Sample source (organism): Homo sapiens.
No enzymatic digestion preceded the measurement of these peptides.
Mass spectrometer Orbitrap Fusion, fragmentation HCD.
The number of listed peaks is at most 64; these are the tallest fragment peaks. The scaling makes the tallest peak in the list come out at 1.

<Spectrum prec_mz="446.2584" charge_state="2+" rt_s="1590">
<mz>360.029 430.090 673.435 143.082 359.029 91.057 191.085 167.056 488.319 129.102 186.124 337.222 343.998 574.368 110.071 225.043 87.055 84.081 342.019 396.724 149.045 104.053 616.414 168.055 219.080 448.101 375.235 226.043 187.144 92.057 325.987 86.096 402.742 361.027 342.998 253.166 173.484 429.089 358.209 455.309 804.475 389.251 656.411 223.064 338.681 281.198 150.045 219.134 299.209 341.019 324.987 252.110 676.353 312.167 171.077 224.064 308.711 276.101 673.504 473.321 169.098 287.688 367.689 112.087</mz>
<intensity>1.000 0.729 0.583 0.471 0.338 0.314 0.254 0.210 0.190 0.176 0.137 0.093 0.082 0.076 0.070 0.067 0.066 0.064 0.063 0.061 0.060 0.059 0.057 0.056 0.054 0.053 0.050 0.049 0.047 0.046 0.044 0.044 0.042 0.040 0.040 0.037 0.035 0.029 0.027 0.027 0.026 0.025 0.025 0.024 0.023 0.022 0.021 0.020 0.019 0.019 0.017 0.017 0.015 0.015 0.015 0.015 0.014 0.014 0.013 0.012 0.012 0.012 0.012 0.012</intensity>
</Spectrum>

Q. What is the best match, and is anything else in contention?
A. SMGKIRTV (very strong)

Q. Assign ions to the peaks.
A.
ion	m/z
immonium K-17	84.081
immonium L/I	86.096
immonium M	104.053
immonium R-17	112.087
a(2)	191.085
b(2)	219.080
y(2)	219.134
b(3)	276.101
internal GKI	299.209
y(5)^2	308.711
y(6)^2	337.222
y(3)-17	358.209
y(3)	375.235
y(7)^2	402.742
internal GKIR	455.309
y(4)	488.319
y(5)	616.414
y(6)-17	656.411
y(6)	673.435
y(7)	804.475

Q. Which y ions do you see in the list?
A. y2, y3, y4, y5, y6 and y7.

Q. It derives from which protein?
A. WD repeat-containing protein 76 (WDR76, Q9H967), residues 447 to 454.

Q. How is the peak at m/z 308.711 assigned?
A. The ion observed at m/z 308.711 is y(5)^2. It represents the last 5 residues (KIRTV), charge 2+.